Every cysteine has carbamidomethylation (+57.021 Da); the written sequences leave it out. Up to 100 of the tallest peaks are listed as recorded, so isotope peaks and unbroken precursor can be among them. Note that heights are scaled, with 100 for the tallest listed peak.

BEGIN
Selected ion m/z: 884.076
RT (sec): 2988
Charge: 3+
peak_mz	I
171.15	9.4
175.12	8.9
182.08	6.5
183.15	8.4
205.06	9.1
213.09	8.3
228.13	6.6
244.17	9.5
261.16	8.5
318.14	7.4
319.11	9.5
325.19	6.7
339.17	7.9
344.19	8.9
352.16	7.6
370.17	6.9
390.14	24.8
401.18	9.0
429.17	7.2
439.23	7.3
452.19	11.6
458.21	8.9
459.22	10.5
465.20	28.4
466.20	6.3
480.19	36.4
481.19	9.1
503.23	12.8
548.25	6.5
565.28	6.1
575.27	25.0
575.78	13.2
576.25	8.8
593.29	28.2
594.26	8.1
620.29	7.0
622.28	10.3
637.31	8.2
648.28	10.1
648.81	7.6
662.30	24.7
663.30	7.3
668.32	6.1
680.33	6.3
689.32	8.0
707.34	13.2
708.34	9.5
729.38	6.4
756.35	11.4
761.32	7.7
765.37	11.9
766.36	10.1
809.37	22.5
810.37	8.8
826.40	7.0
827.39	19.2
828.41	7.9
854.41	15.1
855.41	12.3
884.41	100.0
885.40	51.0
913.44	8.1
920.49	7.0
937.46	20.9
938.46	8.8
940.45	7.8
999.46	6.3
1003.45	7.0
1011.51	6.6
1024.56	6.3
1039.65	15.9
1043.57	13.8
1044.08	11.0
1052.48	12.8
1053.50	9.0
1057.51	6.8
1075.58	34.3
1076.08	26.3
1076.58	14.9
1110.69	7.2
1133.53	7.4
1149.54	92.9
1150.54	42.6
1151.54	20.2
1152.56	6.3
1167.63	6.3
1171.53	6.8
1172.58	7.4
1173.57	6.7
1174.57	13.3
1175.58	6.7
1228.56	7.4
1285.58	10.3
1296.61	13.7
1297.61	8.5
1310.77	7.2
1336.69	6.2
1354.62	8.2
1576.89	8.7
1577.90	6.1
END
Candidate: EGPYFIFPGGGTMFPDGAEQYIEK - 90%
Modified residues: none
Formula: C124H172N26O37S
Share of listed intensity explained: 29%
Bonds covered: 7 of 23
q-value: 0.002
Precursor neutral mass: 2649.206 Da
Fragment annotation: 937.46 is y8, 1052.48 is y9, 1149.54 is y10, 575.27 is y10²⁺, 1296.61 is y11, 648.81 is y11²⁺, 594.26 is b5, 707.34 is b6, 854.41 is b7, 1354.62 is b13, 756.35 is y13-NH3²⁺, 429.17 is b4-H2O, 576.25 is b5-H2O, 689.32 is b6-H2O, 318.14 is int. GPY, 370.17 is int. PGGGT, 575.78 is y10²⁺ 13C, 708.34 is b6 13C, 855.41 is b7 13C, 938.46 is y8 13C, 1150.54 is y10 13C, 1151.54 is y10 13C2, 1297.61 is y11 13C
Probable second peptide in the scan: M[+15.9949]GNALPLTDM[+15.9949]PLGTAIHNIEITLGK, charge 3, m/z 884.79; its peaks: 205.06 is b2, 319.11 is b3, 390.14 is b4, 503.23 is b5, 1576.89 is y15

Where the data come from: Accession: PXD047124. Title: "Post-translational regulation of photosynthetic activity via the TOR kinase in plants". The sample under study is from Nicotiana benthamiana. The sample: material: leaf; treatment: biotin labelling; extract: streptavidin enrichment of biotinylated proteins. Peptides were produced with trypsin as the protease. Instrument: Q Exactive; fragmentation: HCD.